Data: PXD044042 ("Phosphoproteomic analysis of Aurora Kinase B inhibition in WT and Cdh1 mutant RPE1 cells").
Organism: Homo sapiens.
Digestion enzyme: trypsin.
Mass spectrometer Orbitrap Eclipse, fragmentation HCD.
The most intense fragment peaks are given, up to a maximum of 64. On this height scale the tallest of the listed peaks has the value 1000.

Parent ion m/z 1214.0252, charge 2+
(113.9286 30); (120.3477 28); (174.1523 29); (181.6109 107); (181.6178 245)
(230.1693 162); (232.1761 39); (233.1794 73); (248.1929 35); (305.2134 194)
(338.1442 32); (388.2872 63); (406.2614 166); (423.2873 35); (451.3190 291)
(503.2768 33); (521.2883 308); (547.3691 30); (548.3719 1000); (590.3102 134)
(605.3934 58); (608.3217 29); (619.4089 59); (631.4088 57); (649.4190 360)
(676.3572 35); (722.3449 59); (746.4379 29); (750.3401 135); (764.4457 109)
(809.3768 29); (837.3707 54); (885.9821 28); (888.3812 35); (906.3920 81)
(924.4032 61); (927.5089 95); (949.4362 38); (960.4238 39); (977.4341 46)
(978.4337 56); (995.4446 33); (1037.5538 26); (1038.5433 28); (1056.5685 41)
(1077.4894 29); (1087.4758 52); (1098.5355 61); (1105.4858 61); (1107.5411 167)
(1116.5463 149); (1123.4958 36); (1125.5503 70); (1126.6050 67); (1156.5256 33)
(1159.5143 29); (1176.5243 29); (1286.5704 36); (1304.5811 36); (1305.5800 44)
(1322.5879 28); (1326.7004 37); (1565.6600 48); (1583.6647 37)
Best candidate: [TMTpro]-TDSC[Carbamidomethyl]S[Phospho]S[Phospho]AQAQYDTPK[TMTpro] (confidence 75%) / [TMTpro]-TDS[Phospho]C[Carbamidomethyl]SS[Phospho]AQAQYDTPK[TMTpro] (confidence 20%)
The peaks do not settle the modification site.
Source protein: Discoidin, CUB and LCCL domain-containing protein 2 (DCBLD2, Q96PD2) | Taxon: Homo sapiens
Peaks accounted for under the best match: y(1) 451.3190; y(2) 548.3719; y(3) 649.4190; y(4) 764.4457; y(5) 927.5089; y(7) 1126.6050; b(1) 406.2614; b(2) 521.2883; b(3) 608.3217; y(3)-H2O 631.4088; y(4)-H2O 746.4379; y(6)-H2O 1037.5538; y(6)-NH3 1038.5433; b(2)-H2O 503.2768; b(3)-H2O 590.3102; b(4)-H2O 750.3401; b(5)-H3PO4 837.3707; intact tag 305.2134